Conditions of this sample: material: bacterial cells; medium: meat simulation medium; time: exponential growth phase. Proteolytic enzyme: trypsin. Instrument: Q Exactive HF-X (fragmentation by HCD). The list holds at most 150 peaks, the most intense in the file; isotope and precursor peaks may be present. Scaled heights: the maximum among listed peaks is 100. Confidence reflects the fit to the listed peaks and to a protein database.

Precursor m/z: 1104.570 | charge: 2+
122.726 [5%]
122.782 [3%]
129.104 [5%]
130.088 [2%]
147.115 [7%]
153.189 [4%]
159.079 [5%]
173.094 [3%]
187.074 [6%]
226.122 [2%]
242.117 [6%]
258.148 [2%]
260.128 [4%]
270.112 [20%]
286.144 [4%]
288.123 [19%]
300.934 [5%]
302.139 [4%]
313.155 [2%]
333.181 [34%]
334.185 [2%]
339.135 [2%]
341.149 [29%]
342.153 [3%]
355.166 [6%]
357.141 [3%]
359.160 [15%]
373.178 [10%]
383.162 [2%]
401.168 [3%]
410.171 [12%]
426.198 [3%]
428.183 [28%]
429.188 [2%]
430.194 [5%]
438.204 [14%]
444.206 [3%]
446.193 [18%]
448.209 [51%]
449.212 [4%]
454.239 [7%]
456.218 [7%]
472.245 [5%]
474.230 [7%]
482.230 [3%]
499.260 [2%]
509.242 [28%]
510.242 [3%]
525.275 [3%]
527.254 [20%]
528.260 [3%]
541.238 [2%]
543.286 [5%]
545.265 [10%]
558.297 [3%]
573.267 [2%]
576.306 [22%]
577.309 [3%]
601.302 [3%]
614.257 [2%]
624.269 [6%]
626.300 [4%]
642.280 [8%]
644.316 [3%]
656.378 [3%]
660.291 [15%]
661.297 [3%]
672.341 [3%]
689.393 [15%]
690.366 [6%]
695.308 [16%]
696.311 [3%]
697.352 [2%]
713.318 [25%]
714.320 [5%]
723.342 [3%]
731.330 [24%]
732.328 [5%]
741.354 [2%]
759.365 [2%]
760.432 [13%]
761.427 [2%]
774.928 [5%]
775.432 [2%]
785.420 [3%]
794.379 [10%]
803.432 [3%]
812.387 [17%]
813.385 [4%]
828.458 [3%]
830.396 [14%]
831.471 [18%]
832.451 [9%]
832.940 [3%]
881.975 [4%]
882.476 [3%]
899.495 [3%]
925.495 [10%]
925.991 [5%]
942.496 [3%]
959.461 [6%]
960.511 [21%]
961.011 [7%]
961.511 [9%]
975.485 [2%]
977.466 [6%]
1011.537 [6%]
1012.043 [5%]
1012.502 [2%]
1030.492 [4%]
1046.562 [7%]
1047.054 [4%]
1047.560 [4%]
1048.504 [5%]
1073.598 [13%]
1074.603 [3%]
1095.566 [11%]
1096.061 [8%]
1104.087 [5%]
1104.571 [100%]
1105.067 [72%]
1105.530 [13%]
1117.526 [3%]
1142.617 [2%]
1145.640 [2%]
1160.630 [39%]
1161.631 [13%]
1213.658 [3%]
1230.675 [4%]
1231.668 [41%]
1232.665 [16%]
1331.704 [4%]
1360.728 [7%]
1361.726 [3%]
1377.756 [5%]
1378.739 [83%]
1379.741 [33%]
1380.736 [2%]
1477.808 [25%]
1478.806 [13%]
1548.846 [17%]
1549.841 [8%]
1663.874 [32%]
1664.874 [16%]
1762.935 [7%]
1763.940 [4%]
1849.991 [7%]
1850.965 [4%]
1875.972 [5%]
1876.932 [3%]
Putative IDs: {"DATASVDAVFASIEAALKN(+0.98)GEK": 0.99}
Formula: C95H154N24O36
Monoisotopic mass: 2207.0958 Da
Matched intensity: 79%
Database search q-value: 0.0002
Protein: DNA-binding protein HU (KII88_07705, A0AB35G0M5)
Protein positions: 21-42
Precursor neutral mass: 2207.125 Da
Residues the ladder does not order: D1-A2, G20-E21
Identified fragments: 129.104 = y1-18, 130.088 = y1-17, 147.115 = y1, 159.079 = a2, 173.094 = int AT, 187.074 = b2, 258.148 = y2-18, 260.128 = a3, 270.112 = b3-18, 286.144 = int VDA, 288.123 = b3, 302.139 = int SVD, 333.181 = y3, 334.185 = y3 M+1, 341.149 = b4-18, 342.153 = b4-18 M+1, 359.160 = b4, 373.178 = int ASVD, 428.183 = b5-18, 429.188 = b5-18 M+1, 430.194 = y4-18, 446.193 = b5, 448.209 = y4, 449.212 = y4 M+1, 527.254 = b6-18, 528.260 = b6-18 M+1, 545.265 = b6, 558.297 = y5-18, 576.306 = y5, 577.309 = y5 M+1, 642.280 = b7-18, 660.291 = b7, 661.297 = b7 M+1, 689.393 = y6, 713.318 = b8-18, 714.320 = b8-18 M+1, 731.330 = b8, 732.328 = b8 M+1, 760.432 = y7, 774.928 = y15^2, 775.432 = y15^2 M+1, 812.387 = b9-18, 813.385 = b9-18 M+1, 830.396 = b9, 831.471 = y8, 881.975 = y17^2, 882.476 = y17^2 M+1, 925.495 = y18^2, 925.991 = y18^2 M+1, 942.496 = y9-18, 959.461 = b10-18, 960.511 = y9, 961.511 = y9 M+1, 977.466 = b10, 1011.537 = y20^2, 1012.043 = y20^2 M+1, 1030.492 = b11-18, 1048.504 = b11, 1073.598 = y10, 1074.603 = y10 M+1, 1095.566 = precursor-18^2, 1096.061 = precursor-18^2 M+1, 1104.571 = precursor^2, 1105.067 = precursor^2 M+1, 1117.526 = b12-18, 1142.617 = y11-18, 1160.630 = y11, 1161.631 = y11 M+1, 1213.658 = y12-18, 1231.668 = y12, 1232.665 = y12 M+1, 1360.728 = y13-18, 1361.726 = y13-18 M+1, 1378.739 = y13, 1379.741 = y13 M+1, 1380.736 = y13 M+2, 1477.808 = y14, 1478.806 = y14 M+1, 1548.846 = y15, 1549.841 = y15 M+1, 1663.874 = y16, 1664.874 = y16 M+1, 1762.935 = y17, 1763.940 = y17 M+1, 1849.991 = y18, 1875.972 = b19